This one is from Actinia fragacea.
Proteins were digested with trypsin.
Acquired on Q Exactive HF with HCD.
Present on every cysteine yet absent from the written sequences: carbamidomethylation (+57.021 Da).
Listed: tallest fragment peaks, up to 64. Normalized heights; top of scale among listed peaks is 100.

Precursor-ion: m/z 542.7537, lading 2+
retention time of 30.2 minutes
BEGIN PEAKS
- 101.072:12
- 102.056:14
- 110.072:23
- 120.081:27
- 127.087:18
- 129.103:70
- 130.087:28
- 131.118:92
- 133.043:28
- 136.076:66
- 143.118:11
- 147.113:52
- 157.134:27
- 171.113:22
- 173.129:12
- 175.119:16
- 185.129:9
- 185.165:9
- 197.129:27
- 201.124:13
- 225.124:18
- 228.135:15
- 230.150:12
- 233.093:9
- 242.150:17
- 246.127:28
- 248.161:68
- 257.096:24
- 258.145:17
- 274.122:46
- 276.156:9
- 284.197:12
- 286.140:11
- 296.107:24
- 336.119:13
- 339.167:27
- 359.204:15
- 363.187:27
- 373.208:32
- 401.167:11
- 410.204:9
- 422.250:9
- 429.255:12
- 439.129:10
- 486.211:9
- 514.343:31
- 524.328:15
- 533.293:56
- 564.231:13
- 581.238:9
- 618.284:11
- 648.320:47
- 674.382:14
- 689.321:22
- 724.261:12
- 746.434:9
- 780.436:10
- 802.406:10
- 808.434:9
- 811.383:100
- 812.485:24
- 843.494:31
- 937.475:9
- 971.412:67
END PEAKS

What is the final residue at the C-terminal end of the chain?
Lysine (K).

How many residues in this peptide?
Number of residues: 9.

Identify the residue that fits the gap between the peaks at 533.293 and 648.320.
Difference 115.027, in line with aspartate (D) (residue mass 115.027).

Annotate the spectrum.
811.383 → y7
129.103 → y1-H2O
248.161 → y2
971.412 → y8
136.076 → Y immonium
533.293 → y5
147.113 → y1
648.320 → y6
274.122 → b2
130.087 → y1-NH3
133.043 → C(cam) immonium
246.127 → a2
363.187 → y3
171.113 → int. GL
258.145 → y5-H2O²⁺
336.119 → int. YDG
230.150 → y2-H2O
401.167 → int. DGLD
143.118 → int. GL-CO
286.140 → int. DGL
439.129 → int. CYD
486.211 → y8²⁺

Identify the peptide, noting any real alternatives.
ICYDGLDTK [very strong]

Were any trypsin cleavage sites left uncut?
Count: 0.

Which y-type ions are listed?
y1, y2, y3, y5, y6, y7 and y8.

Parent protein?
LOW QUALITY PROTEIN: scavenger receptor cysteine-rich domain superfamily protein-like (LOC116287676, A0A6P8H440, Actinia tenebrosa), residues 416 to 424; it is shared, with other genes numbering 1.

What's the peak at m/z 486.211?
m/z 486.211: y8²⁺, the last 8 residues (CYDGLDTK), charge 2+.